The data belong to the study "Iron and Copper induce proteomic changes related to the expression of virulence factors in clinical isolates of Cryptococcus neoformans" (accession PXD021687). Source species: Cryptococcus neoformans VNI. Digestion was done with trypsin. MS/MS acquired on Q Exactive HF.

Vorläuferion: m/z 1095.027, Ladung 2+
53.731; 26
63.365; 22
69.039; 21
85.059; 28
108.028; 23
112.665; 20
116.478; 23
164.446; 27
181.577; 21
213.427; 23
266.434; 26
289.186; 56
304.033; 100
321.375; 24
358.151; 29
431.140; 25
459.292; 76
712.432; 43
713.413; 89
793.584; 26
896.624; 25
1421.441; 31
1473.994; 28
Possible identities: {"VDEGEEGDWLIM[+15.9949]SPGVGLAAK": "60%", "another sequence or form": "40%"}
Neutral mass: 2188.039 Da
Labelled peaks: y3 at 289.186, y5 at 459.292, y8 at 712.432, internal DEGE at 431.140